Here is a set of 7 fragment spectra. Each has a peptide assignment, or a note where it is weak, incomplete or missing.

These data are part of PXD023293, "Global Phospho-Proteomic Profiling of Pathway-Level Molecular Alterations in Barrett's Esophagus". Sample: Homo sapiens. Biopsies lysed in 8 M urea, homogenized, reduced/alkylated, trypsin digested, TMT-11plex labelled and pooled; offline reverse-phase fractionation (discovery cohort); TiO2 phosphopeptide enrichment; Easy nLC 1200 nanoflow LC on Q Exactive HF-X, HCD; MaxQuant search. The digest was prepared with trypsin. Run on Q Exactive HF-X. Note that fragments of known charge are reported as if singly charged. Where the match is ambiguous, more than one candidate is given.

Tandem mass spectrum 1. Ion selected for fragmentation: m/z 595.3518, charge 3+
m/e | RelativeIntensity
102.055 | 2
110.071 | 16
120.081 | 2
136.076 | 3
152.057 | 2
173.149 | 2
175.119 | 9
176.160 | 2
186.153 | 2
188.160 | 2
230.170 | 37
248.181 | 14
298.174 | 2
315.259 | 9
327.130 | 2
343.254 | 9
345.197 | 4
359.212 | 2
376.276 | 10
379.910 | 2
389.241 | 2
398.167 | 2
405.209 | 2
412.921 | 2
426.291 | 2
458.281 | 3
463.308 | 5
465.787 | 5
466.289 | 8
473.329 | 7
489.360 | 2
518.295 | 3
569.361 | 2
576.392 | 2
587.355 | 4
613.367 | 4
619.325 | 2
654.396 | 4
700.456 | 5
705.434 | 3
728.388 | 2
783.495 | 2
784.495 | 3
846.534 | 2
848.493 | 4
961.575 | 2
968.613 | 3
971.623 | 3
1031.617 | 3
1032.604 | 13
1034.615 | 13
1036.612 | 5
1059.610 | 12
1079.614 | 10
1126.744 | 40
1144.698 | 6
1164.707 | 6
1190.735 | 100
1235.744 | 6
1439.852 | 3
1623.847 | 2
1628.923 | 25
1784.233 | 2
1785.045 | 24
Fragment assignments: y1 at 376.276, y2 at 463.308, y4 at 705.434, y8 at 1439.852, b1 at 345.197, b5 at 1079.614, b3-NH3 at 848.493, immonium E at 102.055, immonium Y at 136.076, intact tag at 230.170
Peptide candidates:
1. (+229.16)-DYK(+229.16)VDLESK(+229.16) (0.90)

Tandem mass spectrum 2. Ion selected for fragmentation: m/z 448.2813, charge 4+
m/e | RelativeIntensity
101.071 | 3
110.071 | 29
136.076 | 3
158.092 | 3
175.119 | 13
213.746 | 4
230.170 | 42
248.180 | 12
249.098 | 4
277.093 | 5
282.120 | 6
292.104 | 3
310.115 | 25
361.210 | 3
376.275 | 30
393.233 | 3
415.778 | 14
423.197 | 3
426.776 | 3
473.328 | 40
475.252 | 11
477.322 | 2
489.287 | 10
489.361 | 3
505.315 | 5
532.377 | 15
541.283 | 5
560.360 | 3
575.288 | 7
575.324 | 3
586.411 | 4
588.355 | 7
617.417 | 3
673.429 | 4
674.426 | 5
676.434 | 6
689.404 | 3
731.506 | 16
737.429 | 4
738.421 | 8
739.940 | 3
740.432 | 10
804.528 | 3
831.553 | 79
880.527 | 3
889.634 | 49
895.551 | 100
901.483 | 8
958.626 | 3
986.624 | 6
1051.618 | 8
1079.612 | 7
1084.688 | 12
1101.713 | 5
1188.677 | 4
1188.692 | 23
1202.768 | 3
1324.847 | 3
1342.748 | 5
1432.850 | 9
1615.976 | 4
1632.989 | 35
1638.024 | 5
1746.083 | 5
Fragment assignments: y1 at 376.275, y2 at 532.377, y3 at 889.634, y5 at 1101.713, y6 at 1202.768, b3 at 489.287, b4 at 588.355, b5 at 689.404, b7 at 901.483, y5-NH3 at 1084.688, a4 at 560.360, intact tag at 230.170
Peptide candidates:
1. (+229.16)-GTTVTPDK(+229.16)RK(+229.16) (0.98)

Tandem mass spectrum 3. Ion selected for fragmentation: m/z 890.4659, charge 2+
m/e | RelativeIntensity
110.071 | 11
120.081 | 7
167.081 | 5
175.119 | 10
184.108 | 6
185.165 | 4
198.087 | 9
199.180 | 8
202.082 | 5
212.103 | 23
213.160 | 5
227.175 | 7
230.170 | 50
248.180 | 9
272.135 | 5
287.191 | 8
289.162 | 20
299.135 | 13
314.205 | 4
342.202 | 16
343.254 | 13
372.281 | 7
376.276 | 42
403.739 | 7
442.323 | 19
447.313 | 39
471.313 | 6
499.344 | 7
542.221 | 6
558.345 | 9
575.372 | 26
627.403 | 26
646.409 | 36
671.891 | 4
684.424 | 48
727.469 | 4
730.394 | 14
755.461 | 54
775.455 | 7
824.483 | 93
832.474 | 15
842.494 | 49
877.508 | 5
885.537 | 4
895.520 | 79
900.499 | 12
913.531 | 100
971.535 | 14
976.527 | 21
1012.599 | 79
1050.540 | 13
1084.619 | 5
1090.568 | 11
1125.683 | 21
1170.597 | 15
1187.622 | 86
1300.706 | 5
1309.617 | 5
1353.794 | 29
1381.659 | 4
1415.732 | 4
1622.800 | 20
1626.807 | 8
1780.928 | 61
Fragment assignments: y1 at 175.119, y2 at 289.162, y9 at 1050.540, y12 at 1309.617, b1 at 287.191, b3 at 471.313, b4 at 558.345, b6 at 730.394, b8 at 900.499, b9 at 971.535, b10 at 1084.619, y2-NH3 at 272.135, a2 at 372.281, immonium F at 120.081, intact tag at 230.170
Peptide candidates:
1. (+229.16)-GLASGDVAAIFMENR (0.90)

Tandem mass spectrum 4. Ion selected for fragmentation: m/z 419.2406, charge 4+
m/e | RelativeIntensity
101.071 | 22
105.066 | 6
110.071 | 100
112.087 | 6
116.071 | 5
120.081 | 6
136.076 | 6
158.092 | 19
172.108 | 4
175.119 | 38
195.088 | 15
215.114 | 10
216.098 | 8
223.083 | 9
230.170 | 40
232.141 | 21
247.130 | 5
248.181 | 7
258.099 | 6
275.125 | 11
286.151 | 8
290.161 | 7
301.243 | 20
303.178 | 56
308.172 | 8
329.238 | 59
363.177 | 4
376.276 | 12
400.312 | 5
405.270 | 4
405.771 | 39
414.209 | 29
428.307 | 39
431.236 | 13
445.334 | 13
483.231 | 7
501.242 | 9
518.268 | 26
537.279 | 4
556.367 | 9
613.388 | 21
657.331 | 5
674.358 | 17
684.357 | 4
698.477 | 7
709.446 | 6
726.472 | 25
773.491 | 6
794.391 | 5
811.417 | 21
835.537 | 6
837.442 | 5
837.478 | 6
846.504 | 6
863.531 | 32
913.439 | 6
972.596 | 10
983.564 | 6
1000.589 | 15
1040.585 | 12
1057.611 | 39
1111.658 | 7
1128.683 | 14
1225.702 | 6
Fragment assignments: y1 at 175.119, y2 at 232.141, y3 at 303.178, y4 at 431.236, y5 at 518.268, y7 at 674.358, y8 at 811.417, b1 at 329.238, b2 at 428.307, b3 at 556.367, b4 at 613.388, b5 at 726.472, b6 at 863.531, b7 at 1000.589, b8 at 1057.611, y1-NH3 at 158.092, y2-NH3 at 215.114, y3-NH3 at 286.151, y4-NH3 at 414.209, y5-NH3 at 501.242, y7-NH3 at 657.331, y8-NH3 at 794.391, b5-NH3 at 709.446, b6-NH3 at 846.504, b7-NH3 at 983.564, b8-NH3 at 1040.585, b10-H2O at 1225.702, a1 at 301.243, a2 at 400.312, a5 at 698.477, a6 at 835.537, a7 at 972.596, precursor²⁺ at 837.478, int(HG) at 195.088, int(SQ) at 216.098, int(HH-CO) at 247.130, int(HH) at 275.125, int(GLH) at 308.172, immonium Q at 101.071, immonium H at 110.071, immonium R-NH3 at 112.087, intact tag at 230.170
Peptide candidates:
1. (+229.16)-VVQGLHHGVSQAGR (0.99)

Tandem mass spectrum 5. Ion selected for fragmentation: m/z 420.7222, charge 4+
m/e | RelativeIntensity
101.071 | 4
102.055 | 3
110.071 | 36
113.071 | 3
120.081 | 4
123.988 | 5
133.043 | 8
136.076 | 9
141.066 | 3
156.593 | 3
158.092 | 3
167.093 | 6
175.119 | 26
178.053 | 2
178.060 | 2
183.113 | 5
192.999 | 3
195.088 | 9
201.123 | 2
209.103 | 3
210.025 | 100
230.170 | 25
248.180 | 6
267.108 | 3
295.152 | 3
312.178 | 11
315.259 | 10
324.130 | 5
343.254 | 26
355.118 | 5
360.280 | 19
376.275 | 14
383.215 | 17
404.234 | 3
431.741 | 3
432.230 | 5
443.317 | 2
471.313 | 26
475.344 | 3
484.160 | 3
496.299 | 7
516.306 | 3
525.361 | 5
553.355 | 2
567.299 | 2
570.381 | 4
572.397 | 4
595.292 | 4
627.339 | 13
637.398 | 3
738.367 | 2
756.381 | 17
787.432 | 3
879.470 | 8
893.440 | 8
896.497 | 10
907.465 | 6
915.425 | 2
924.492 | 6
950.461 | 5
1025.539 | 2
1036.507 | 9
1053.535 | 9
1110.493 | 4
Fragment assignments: y1 at 175.119, y2 at 312.178, y2²⁺ at 156.593, y3 at 383.215, y4 at 496.299, y5 at 627.339, y6 at 756.381, y7 at 893.440, y8 at 950.461, y9 at 1110.493, b1 at 343.254, b2 at 471.313, b3 at 570.381, b5 at 787.432, b6 at 924.492, b7 at 1053.535, y1-NH3 at 158.092, y2-NH3 at 295.152, y6-H2O at 738.367, b3-NH3 at 553.355, b6-NH3 at 907.465, b7-NH3 at 1036.507, a1 at 315.259, a2 at 443.317, a6 at 896.497, a7 at 1025.539, int(GH-CO) at 167.093, int(GH) at 195.088, int(AH) at 209.103, int(HE) at 267.108, int(GHE) at 324.130, int(C(+57.02)GH) at 355.118, int(C(+57.02)GHE) at 484.160, immonium Q at 101.071, immonium E at 102.055, immonium H at 110.071, immonium C(cam) at 133.043, intact tag at 230.170
Peptide candidates:
1. (+229.16)-LQVC(+57.02)GHEMLAHR (0.99)

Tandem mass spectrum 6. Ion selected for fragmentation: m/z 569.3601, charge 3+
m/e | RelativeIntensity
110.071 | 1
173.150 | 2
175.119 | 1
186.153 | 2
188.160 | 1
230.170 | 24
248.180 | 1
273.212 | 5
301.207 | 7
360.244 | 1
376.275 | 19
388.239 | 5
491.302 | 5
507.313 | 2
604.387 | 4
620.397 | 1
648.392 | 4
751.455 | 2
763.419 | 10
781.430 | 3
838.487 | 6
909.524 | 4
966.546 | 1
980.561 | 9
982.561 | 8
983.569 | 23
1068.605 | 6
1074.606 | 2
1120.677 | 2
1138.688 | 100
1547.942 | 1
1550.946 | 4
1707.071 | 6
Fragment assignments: y1 at 376.275, intact tag at 230.170
Peptide candidates:
1. (+229.16)-TLK(+229.16)EITEGK(+229.16) (0.60)
2. (+229.16)-AVEAQK(+229.16)LMK(+229.16) via the M+1 peak (0.20)

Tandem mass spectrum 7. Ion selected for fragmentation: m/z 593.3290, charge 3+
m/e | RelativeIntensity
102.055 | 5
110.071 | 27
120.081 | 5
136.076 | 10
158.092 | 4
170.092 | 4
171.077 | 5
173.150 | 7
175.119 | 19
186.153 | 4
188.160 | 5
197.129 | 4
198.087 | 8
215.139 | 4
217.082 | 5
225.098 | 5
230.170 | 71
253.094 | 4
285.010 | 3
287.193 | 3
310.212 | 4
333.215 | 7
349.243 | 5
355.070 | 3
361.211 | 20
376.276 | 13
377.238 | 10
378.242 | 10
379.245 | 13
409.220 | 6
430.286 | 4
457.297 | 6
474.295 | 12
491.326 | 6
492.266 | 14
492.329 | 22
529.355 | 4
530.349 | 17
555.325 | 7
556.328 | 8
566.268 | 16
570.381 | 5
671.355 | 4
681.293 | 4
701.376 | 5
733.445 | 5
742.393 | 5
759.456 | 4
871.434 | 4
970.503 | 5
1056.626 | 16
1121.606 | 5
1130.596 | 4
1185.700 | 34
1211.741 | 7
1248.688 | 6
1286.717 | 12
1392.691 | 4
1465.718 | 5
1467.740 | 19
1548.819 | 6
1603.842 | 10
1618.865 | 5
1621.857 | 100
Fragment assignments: y1 at 376.276, y4 at 1056.626, y6 at 1286.717, y7²⁺ at 701.376, b1 at 377.238, b2 at 492.266, a1 at 349.243, immonium E at 102.055, immonium F at 120.081, immonium Y at 136.076, intact tag at 230.170
Peptide candidates:
1. (+229.16)-FDTEC(+57.02)YK(+229.16)K(+229.16) (0.90)